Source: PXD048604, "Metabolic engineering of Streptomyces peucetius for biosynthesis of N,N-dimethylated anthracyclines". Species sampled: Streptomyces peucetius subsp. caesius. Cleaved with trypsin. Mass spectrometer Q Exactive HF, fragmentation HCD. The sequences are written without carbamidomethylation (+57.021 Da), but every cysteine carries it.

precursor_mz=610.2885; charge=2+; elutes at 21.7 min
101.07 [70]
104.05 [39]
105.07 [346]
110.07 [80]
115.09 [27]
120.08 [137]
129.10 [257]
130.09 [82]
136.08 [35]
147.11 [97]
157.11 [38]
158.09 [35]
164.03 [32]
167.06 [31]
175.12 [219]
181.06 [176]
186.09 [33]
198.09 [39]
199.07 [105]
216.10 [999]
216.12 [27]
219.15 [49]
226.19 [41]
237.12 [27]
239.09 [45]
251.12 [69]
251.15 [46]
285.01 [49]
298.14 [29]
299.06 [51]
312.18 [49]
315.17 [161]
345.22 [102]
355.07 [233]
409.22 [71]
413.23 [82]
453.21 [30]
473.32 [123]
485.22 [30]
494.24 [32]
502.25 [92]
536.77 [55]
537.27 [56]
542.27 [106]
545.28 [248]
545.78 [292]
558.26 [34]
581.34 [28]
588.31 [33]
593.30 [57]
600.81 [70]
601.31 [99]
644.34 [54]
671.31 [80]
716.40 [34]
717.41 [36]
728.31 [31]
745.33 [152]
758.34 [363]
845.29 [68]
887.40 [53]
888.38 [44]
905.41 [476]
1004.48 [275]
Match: SQVFSEETHR - 0.99
PTMs: none; Formula: C51H78N16O19; Monoisotopic mass: 1218.5629 Da; Mass error: -0.4 ppm; Share of listed intensity explained: 50%; Backbone bonds with an ion: 8 of 9; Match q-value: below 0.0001; Source protein: DUF4287 domain-containing protein (OGH68_14180, A0ABY6I9V4); Residues: 2-11; Organism: Streptomyces peucetius; Order taken from the database: S1-Q2
What each peak is:
101.07 [70] (immonium Q)
104.05 [39] (none)
105.07 [346] (none)
110.07 [80] (immonium H)
115.09 [27] (none)
120.08 [137] (immonium F)
129.10 [257] (none)
130.09 [82] (none)
136.08 [35] (none)
147.11 [97] (none)
157.11 [38] (y1-H2O)
158.09 [35] (y1-NH3)
164.03 [32] (none)
167.06 [31] (none)
175.12 [219] (y1)
181.06 [176] (none)
186.09 [33] (none)
198.09 [39] (b2-H2O)
199.07 [105] (b2-NH3)
216.10 [999] (b2)
216.12 [27] (none)
219.15 [49] (none)
226.19 [41] (none)
237.12 [27] (none)
239.09 [45] (none)
251.12 [69] (none)
251.15 [46] (none)
285.01 [49] (none)
298.14 [29] (b3-NH3)
299.06 [51] (none)
312.18 [49] (y2)
315.17 [161] (b3)
345.22 [102] (none)
355.07 [233] (none)
409.22 [71] (none)
413.23 [82] (y3)
453.21 [30] (y7++)
473.32 [123] (none)
485.22 [30] (none)
494.24 [32] (none)
502.25 [92] (none)
536.77 [55] (none)
537.27 [56] (none)
542.27 [106] (y4)
545.28 [248] (none)
545.78 [292] (none)
558.26 [34] (y9-NH3++)
581.34 [28] (none)
588.31 [33] (none)
593.30 [57] (none)
600.81 [70] (none)
601.31 [99] (none)
644.34 [54] (none)
671.31 [80] (y5)
716.40 [34] (none)
717.41 [36] (none)
728.31 [31] (none)
745.33 [152] (none)
758.34 [363] (y6)
845.29 [68] (none)
887.40 [53] (y7-H2O)
888.38 [44] (y7-NH3)
905.41 [476] (y7)
1004.48 [275] (y8)